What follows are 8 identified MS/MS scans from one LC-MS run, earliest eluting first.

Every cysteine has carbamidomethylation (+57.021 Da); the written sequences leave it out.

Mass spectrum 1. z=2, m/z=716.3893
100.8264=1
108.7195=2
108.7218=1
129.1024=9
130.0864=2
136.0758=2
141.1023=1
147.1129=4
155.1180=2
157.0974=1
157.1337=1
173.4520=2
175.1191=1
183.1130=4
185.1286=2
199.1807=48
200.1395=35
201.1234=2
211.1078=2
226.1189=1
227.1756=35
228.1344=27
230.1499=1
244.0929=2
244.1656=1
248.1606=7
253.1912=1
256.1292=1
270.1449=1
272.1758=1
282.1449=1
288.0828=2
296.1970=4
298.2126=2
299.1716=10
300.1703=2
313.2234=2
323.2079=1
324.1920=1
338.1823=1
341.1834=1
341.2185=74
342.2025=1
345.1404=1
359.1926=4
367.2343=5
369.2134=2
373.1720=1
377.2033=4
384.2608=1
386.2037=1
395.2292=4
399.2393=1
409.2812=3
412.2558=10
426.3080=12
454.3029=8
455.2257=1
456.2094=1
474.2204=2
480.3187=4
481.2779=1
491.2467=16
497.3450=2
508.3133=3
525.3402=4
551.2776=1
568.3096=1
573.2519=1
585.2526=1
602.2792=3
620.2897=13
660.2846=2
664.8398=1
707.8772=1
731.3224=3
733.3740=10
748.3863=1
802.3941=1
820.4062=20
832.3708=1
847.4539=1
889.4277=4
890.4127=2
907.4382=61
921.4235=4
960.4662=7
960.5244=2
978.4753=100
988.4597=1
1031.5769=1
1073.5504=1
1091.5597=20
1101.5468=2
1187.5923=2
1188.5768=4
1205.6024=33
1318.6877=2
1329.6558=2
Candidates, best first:
1) LLNIASSLENETK: 99%
Share of listed intensity explained: 87%
Bonds covered: 12 of 12
Taxon: Sulfurospirillum multivorans
Ion assignments: y1-H2O+ (129.1024), y1-NH3+ (130.0864), y1+ (147.1129), int IA-CO (157.1337), int SL-H2O (183.1130), int IA (185.1286), a2+ (199.1807), int LN-CO (200.1395), int SL (201.1234), b2+ (227.1756), int LN (228.1344), y2-H2O+ (230.1499), int EN (244.0929), y2+ (248.1606), int NIA (299.1716), a3+ (313.2234), b3-H2O+ (323.2079), b3-NH3+ (324.1920), b3+ (341.2185), int NET (345.1404), y3-H2O+ (359.1926), y3+ (377.2033), int NIAS (386.2037), int LNIA (412.2558), a4+ (426.3080), b4+ (454.3029), y4-NH3+ (474.2204), y4+ (491.2467), a5+ (497.3450), b5-NH3+ (508.3133), b5+ (525.3402), y5-H2O+ (602.2792), y5+ (620.2897), precursor-NH3++ (707.8772), y6+ (733.3740), y7-H2O+ (802.3941), y7+ (820.4062), y8-H2O+ (889.4277), y8-NH3+ (890.4127), y8+ (907.4382), y9-H2O+ (960.4662), y9+ (978.4753), y10-H2O+ (1073.5504), y10+ (1091.5597), y11-H2O+ (1187.5923), y11-NH3+ (1188.5768), y11+ (1205.6024), y12+ (1318.6877)

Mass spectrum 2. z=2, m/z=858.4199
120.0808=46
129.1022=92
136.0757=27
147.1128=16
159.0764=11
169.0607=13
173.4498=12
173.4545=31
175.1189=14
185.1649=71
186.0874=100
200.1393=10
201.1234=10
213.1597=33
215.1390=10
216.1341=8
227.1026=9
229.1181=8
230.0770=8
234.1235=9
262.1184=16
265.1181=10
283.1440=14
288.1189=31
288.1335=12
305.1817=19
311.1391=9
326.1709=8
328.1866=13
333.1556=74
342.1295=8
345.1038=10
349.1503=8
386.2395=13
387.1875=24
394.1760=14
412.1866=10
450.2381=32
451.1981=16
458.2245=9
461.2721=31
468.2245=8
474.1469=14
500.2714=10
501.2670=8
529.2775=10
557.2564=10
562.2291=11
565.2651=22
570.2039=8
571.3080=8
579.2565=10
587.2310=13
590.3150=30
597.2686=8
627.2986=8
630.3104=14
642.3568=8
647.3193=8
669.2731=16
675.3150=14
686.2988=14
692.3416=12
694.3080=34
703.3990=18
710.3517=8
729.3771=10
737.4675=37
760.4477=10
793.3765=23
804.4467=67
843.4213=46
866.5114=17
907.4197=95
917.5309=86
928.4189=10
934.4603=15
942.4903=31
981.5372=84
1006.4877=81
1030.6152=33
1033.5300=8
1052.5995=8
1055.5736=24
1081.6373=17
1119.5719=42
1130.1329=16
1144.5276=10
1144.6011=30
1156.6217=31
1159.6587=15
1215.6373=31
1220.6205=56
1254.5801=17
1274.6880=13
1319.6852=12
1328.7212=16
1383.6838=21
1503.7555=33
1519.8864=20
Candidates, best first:
1) ANFYTLVNVEDGM[+15.9949]VK: 99%
Share of listed intensity explained: 44%
Bonds covered: 11 of 14
Taxon: Sulfurospirillum multivorans
Ion assignments: imm. F (120.0808), y1-H2O+ (129.1022), imm. Y (136.0757), y1+ (147.1128), b2-NH3+ (169.0607), b2+ (186.0874), b3+ (333.1556), y4-CH4SO+ (386.2395), int FYT-H2O (394.1760), int FYT (412.1866), y4+ (450.2381), y5-CH4SO+ (501.2670), y5+ (565.2651), b5-H2O+ (579.2565), b5+ (597.2686), y6-CH4SO+ (630.3104), y12++ (692.3416), y6+ (694.3080), b6+ (710.3517), y7-CH4SO+ (729.3771), y7+ (793.3765), y8-CH4SO+ (843.4213), y8+ (907.4197), y9-CH4SO+ (942.4903), y9+ (1006.4877), y10-CH4SO+ (1055.5736), y10+ (1119.5719), y11-CH4SO+ (1156.6217), y11+ (1220.6205), y12-CH4SO+ (1319.6852), y12+ (1383.6838)
Likely also present: IVDNDEIITIEGVGTK [z=2] - b2+ (213.1597), y3+ (305.1817), b3+ (328.1866), y5+ (461.2721), b5+ (557.2564), y6+ (590.3150), b6+ (686.2988), y7+ (703.3990), y8+ (804.4467), y9+ (917.5309), y10+ (1030.6152), y11+ (1159.6587), y12+ (1274.6880), y14+ (1503.7555)

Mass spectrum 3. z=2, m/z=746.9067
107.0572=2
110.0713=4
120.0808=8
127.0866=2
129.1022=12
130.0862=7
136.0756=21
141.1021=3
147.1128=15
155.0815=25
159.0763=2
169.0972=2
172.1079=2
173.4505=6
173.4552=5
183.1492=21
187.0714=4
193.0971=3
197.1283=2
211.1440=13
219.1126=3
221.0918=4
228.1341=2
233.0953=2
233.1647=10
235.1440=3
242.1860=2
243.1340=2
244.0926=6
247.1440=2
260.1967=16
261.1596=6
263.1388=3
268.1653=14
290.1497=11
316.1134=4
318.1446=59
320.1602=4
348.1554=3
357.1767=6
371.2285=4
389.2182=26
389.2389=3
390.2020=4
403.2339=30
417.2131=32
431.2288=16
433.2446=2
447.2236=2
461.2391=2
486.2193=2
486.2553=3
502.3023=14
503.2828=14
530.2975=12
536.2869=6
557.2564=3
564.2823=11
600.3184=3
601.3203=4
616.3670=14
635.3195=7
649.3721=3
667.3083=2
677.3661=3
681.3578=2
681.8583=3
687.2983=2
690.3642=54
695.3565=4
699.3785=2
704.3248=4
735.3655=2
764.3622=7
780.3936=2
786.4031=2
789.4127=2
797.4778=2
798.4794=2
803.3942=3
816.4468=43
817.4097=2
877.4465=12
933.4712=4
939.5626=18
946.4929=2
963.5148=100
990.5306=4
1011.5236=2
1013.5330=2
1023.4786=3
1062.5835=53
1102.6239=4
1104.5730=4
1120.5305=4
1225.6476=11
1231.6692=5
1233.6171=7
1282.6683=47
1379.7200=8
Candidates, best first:
1) LPGYVFAEINELK: 99%
Share of listed intensity explained: 80%
Bonds covered: 11 of 12
Ion assignments: imm. F (120.0808), int PG-CO (127.0866), y1-H2O+ (129.1022), y1-NH3+ (130.0862), imm. Y (136.0756), y1+ (147.1128), int PG (155.0815), a2+ (183.1492), int GY-CO (193.0971), b2+ (211.1440), int FA (219.1126), int GY (221.0918), int IN (228.1341), int YV-CO (235.1440), y2-H2O+ (242.1860), int EI (243.1340), int NE (244.0926), int VF (247.1440), y2+ (260.1967), int YV (263.1388), b3+ (268.1653), int PGY (318.1446), int GYV (320.1602), int FAE (348.1554), int EIN (357.1767), y3-H2O+ (371.2285), y3+ (389.2389), a4+ (403.2339), int PGYV (417.2131), b4+ (431.2288), int VFAE (447.2236), int FAEI (461.2391), int EINE (486.2193), y4-NH3+ (486.2553), a5+ (502.3023), y4+ (503.2828), b5+ (530.2975), int PGYVF (564.2823), y5+ (616.3670), int PGYVFA (635.3195), a6+ (649.3721), b6+ (677.3661), y12-H2O++ (681.3578), y12-H2O++ isotope (681.8583), y12++ (690.3642), y7+ (816.4468), b8+ (877.4465), y8-NH3+ (946.4929), y8+ (963.5148), b9+ (990.5306), y9+ (1062.5835), b10+ (1104.5730), y10+ (1225.6476), b11+ (1233.6171), y11+ (1282.6683), y12+ (1379.7200)
Likely also present: FIEYPVEILVNR [z=2] - b2+ (261.1596), b3+ (390.2020), y8+ (939.5626), y9+ (1102.6239), y10+ (1231.6692)

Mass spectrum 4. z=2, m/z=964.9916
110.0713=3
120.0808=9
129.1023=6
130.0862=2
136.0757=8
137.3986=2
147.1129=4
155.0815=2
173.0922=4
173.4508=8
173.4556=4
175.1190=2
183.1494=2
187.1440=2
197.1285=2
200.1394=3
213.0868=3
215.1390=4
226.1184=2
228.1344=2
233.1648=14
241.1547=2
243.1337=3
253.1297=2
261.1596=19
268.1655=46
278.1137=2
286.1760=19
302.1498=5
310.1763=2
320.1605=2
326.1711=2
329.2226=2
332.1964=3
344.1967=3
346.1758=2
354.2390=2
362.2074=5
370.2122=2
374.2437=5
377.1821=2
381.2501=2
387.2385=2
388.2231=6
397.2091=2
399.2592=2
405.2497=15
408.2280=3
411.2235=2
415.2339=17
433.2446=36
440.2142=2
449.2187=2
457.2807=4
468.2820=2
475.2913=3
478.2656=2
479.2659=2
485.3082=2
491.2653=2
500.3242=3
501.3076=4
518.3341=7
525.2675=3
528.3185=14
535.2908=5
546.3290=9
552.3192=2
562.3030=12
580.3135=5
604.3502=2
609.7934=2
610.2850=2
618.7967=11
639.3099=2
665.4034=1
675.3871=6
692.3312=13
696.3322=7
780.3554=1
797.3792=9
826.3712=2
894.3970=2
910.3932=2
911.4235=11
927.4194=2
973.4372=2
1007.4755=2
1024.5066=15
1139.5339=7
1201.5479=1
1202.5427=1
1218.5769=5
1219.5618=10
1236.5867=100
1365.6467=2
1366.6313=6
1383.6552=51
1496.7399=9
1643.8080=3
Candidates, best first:
1) ATIFIFPDLNTGNNTYK: 99%
Share of listed intensity explained: 81%
Bonds covered: 15 of 16
Taxon: Sulfurospirillum multivorans
Ion assignments: imm. F (120.0808), y1-H2O+ (129.1023), y1-NH3+ (130.0862), imm. Y (136.0757), y1+ (147.1129), b2-H2O+ (155.0815), b2+ (173.0922), int TI-CO (187.1440), int TI-H2O (197.1285), int LN-CO (200.1394), int PD (213.0868), int TI (215.1390), int LN (228.1344), int IF-CO (233.1648), int IF (261.1596), b3-H2O+ (268.1655), b3+ (286.1760), y2+ (310.1763), int PDL (326.1711), int TIF-H2O (344.1967), int TIF (362.2074), int IFI (374.2437), a4+ (405.2497), int FIF (408.2280), y3+ (411.2235), b4-H2O+ (415.2339), b4+ (433.2446), int PDLN (440.2142), int TIFI (475.2913), a5+ (518.3341), y4+ (525.2675), b5-H2O+ (528.3185), b5+ (546.3290), y11-H2O++ (609.7934), y11-NH3++ (610.2850), y11++ (618.7967), y5+ (639.3099), b6-H2O+ (675.3871), y12++ (692.3312), y6+ (696.3322), y7-NH3+ (780.3554), y7+ (797.3792), y8-NH3+ (894.3970), y8+ (911.4235), y9-NH3+ (1007.4755), y9+ (1024.5066), y10+ (1139.5339), y11-H2O+ (1218.5769), y11-NH3+ (1219.5618), y11+ (1236.5867), y12-H2O+ (1365.6467), y12-NH3+ (1366.6313), y12+ (1383.6552), y13+ (1496.7399), y14+ (1643.8080)

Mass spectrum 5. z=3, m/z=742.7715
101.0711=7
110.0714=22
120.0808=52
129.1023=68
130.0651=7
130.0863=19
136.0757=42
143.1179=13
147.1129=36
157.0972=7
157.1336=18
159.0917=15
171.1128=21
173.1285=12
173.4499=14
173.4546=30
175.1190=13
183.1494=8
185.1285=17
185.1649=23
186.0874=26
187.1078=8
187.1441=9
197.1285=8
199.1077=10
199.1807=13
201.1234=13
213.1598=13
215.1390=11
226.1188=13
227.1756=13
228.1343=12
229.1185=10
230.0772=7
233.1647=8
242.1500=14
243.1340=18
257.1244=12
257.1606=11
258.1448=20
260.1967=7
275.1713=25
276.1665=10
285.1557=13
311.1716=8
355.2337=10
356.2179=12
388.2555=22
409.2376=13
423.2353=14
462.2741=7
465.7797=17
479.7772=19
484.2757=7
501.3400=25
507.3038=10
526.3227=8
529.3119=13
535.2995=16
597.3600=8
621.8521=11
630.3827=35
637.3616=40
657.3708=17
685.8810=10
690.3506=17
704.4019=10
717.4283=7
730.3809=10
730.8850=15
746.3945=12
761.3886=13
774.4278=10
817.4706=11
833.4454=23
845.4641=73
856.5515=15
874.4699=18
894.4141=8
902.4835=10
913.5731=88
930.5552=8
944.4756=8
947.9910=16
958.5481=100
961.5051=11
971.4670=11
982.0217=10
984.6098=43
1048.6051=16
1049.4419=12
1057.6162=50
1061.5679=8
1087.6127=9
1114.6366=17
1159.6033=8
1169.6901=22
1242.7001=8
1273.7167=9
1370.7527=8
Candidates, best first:
1) ALVNHPNVLVGQAGILELLQK: 99%
Share of listed intensity explained: 63%
Bonds covered: 15 of 20
Taxon: Sulfurospirillum multivorans
Ion assignments: imm. Q (101.0711), imm. H (110.0714), y1-H2O+ (129.1023), y1-NH3+ (130.0863), int GI-CO (143.1179), y1+ (147.1129), int VG (157.0972), a2+ (157.1336), int GI (171.1128), b2+ (185.1285), int LV-CO (185.1649), int GQ (186.0874), int IL-CO (199.1807), int LV (213.1598), int LE-CO (215.1390), int IL (227.1756), int LQ (242.1500), int LE (243.1340), int GQA (257.1244), y2-H2O+ (257.1606), y2-NH3+ (258.1448), y2+ (275.1713), int VGQ (285.1557), int PNV (311.1716), int LLQ (355.2337), int ILE (356.2179), y3+ (388.2555), b8++ (423.2353), b9++ (479.7772), int ELLQ (484.2757), y4+ (501.3400), a5+ (507.3038), b10++ (529.3119), b5+ (535.2995), b12++ (621.8521), y5+ (630.3827), b13++ (657.3708), b14++ (685.8810), b7+ (746.3945), a8+ (817.4706), b8+ (845.4641), y7+ (856.5515), y8+ (913.5731), a9+ (930.5552), b9+ (958.5481), y9+ (984.6098), b10+ (1057.6162), b11+ (1114.6366), y11+ (1169.6901), b12+ (1242.7001), b14+ (1370.7527)
Likely also present: DIKDAAEIDVDGIIAPMVESK [z=3] - b2+ (229.1185), y6+ (690.3506), y7+ (761.3886), y8+ (874.4699), b9+ (971.4670), y11+ (1159.6033)

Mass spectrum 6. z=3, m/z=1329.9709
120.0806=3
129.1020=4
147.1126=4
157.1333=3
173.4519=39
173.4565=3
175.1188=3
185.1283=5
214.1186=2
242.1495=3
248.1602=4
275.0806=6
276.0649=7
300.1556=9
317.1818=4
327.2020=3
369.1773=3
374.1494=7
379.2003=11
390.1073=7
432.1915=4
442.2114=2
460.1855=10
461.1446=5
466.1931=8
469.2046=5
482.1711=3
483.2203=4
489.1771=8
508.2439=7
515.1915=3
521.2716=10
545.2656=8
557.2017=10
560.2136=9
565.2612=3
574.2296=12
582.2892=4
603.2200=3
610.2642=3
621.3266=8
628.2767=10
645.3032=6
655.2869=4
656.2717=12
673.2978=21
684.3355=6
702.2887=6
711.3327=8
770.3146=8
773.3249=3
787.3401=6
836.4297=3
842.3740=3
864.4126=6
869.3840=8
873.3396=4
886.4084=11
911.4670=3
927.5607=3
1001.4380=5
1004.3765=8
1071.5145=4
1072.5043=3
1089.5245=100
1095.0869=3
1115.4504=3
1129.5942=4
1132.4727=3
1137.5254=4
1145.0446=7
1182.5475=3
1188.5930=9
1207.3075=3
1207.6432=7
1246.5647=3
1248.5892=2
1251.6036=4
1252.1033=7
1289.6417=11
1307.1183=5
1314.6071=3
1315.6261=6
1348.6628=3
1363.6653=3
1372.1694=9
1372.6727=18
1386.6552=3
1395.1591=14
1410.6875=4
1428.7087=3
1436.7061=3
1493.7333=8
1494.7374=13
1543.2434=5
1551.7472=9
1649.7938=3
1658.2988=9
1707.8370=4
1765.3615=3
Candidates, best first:
1) LADCNVNVDMIIQNVGHDGTTNLGFTVPQNELEMTK: 99%
Share of listed intensity explained: 71%
Bonds covered: 24 of 35
Taxon: Sulfurospirillum multivorans
Ion assignments: imm. F (120.0806), y1-H2O+ (129.1020), y1+ (147.1126), a2+ (157.1333), b2+ (185.1283), int NV (214.1186), int IQ (242.1495), y2+ (248.1602), int CN (275.0806), int DC (276.0649), b3+ (300.1556), int CNV (374.1494), y3+ (379.2003), int DCN (390.1073), a4+ (432.1915), b4+ (460.1855), int ADCN (461.1446), int PQNE (469.2046), int DCNV (489.1771), y4+ (508.2439), y9++ (545.2656), b5-NH3+ (557.2017), b5+ (574.2296), int PQNEL (582.2892), y5+ (621.3266), a6+ (645.3032), b6-H2O+ (655.2869), b6-NH3+ (656.2717), b6+ (673.2978), int PQNELE (711.3327), b7-NH3+ (770.3146), b7+ (787.3401), y7+ (864.4126), b8-NH3+ (869.3840), b8+ (886.4084), b9+ (1001.4380), y9-H2O+ (1071.5145), y9-NH3+ (1072.5043), y9+ (1089.5245), b10-NH3+ (1115.4504), b10+ (1132.4727), y21++ (1145.0446), b22-H2O++ (1182.5475), y10+ (1188.5930), y23++ (1251.6036), y23++ isotope (1252.1033), y11+ (1289.6417), y24-NH3++ (1307.1183), y24++ (1315.6261), y25-NH3++ (1363.6653), y25++ (1372.1694), y25++ isotope (1372.6727), y26++ (1428.7087), y12+ (1436.7061), y13+ (1493.7333), y13+ isotope (1494.7374), y28-NH3++ (1543.2434), y28++ (1551.7472), y30-NH3++ (1649.7938), y30++ (1658.2988), y31++ (1707.8370)

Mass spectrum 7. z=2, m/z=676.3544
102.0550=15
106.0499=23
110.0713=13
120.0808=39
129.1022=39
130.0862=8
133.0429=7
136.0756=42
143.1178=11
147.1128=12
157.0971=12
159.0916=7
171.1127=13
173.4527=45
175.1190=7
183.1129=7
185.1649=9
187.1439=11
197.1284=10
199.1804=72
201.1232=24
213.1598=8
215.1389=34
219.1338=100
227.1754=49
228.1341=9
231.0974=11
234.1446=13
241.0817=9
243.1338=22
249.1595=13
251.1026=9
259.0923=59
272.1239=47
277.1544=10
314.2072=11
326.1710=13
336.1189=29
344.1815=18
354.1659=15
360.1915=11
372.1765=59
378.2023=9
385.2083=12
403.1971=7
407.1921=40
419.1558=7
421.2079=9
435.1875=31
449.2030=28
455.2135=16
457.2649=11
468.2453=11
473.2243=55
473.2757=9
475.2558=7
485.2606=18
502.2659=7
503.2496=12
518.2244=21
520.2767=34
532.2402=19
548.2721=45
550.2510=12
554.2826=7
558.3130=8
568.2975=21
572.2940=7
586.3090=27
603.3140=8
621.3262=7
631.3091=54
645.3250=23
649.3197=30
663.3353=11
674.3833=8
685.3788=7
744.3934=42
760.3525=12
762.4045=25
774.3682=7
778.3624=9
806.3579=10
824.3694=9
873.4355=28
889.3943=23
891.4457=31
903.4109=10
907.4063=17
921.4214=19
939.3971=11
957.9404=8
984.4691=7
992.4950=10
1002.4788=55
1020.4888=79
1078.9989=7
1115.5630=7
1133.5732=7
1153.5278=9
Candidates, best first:
1) VGDYITIEEILS: 99%
Share of listed intensity explained: 54%
Bonds covered: 10 of 11
Ion assignments: imm. E (102.0550), y1+ (106.0499), a2+ (129.1022), imm. Y (136.0756), b2+ (157.0971), y2-H2O+ (201.1232), y2+ (219.1338), b3+ (272.1239), y3-H2O+ (314.2072), int TIE-H2O (326.1710), int GDY (336.1189), int TIE (344.1815), int IEE-H2O (354.1659), int YIT-H2O (360.1915), int IEE (372.1765), int YIT (378.2023), a4+ (407.1921), b4+ (435.1875), int GDYI (449.2030), int ITIE (457.2649), int TIEE (473.2243), int IEEI (485.2606), a5+ (520.2767), b5+ (548.2721), y5-H2O+ (572.2940), a6+ (621.3262), b6-H2O+ (631.3091), b6+ (649.3197), y6-H2O+ (685.3788), b7-H2O+ (744.3934), b7+ (762.4045), b8-H2O+ (873.4355), b8+ (891.4457), a9+ (992.4950), b9-H2O+ (1002.4788), b9+ (1020.4888), b10-H2O+ (1115.5630), b10+ (1133.5732)

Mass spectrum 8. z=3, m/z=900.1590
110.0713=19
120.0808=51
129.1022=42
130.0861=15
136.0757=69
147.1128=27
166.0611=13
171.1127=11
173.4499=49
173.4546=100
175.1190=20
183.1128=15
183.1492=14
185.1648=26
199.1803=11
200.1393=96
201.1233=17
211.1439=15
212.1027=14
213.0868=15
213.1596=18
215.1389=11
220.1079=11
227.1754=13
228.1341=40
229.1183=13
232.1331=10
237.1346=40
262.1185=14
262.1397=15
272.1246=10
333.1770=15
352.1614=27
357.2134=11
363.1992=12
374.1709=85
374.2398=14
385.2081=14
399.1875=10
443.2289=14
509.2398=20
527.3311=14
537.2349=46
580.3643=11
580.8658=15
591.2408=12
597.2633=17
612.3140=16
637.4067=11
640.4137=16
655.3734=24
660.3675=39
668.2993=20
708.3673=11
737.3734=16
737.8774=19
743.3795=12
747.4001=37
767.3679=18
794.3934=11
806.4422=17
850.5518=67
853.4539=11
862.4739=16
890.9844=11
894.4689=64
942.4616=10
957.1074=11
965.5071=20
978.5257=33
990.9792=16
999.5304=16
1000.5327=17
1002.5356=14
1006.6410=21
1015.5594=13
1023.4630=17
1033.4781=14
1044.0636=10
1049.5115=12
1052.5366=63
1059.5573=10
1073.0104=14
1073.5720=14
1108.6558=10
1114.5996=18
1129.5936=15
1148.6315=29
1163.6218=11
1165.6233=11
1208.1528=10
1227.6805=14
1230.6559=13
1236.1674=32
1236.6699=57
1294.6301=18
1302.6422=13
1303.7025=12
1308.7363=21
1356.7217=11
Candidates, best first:
1) NIGGLVDHIFKEGGIGITAGFLDNLK: 90%
Share of listed intensity explained: 24%
Bonds covered: 7 of 25
Taxon: Sulfurospirillum multivorans
Ion assignments: imm. H (110.0713), imm. F (120.0808), y1-H2O+ (129.1022), y1-NH3+ (130.0861), y1+ (147.1128), a2+ (200.1393), b2+ (228.1341), int VDH (352.1614), y3-NH3+ (357.2134), y3+ (374.2398), int GLVD (385.2081), y7+ (806.4422), y9+ (978.5257), y19++ (1015.5594), y11+ (1148.6315), y24++ (1236.1674), y24++ isotope (1236.6699)

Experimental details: Species listed for the study: Sulfurospirillum multivorans and Sulfurospirillum cavolei NBRC 109482. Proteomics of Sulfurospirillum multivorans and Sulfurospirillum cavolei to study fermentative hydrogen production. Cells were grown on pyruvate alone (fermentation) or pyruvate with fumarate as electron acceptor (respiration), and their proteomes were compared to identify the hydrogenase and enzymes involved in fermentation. Experimental condition: material: cells; extract: crude extract, short SDS gel cleanup. Proteolytic enzyme: trypsin. The instrument was Orbitrap Fusion, and the fragmentation method was HCD.